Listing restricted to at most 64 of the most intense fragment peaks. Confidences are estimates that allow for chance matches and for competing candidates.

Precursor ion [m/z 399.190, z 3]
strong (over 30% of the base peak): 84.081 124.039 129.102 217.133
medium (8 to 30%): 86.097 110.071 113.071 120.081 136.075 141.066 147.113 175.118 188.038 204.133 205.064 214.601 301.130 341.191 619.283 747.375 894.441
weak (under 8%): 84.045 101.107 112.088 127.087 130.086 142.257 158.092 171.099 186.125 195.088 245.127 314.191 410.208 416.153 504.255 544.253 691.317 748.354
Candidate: GM(ox)PFKDYHGK (very strong)
PTMs: oxidation on M2
Molecular formula: C54H78N14O15S
Share of listed intensity explained: 52%
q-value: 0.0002
Protein match: Large ribosomal subunit protein eL21 (DPMN_107316, A0A9D4QJP1)
Protein positions: 51-60
Protein's organism: Dreissena polymorpha
Peaks accounted for: 147.113 is y1 +K, 204.133 is y2 +G, 341.191 is y3 +H, 171.099 is y3^2+, 504.255 is y4 +Y, 619.283 is y5 +D, 747.375 is y6 +K, 894.441 is y7 +F, 205.064 is b2 +GM(ox), 129.102 is y1-H2O, 130.086 is y1-NH3, 186.125 is y2-H2O, 141.066 is b2-CH4SO, 416.153 is int DYH, 544.253 is int KDYH, 84.081 is Imm-K-NH3, 101.107 is Imm-K, 110.071 is Imm-H, 120.081 is Imm-F, 136.075 is Imm-Y

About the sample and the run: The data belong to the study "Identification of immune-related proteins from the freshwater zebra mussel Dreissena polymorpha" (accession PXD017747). Sample from Dreissena polymorpha. Enzyme used for proteolysis: trypsin. What were the spectra measured on? Q Exactive HF.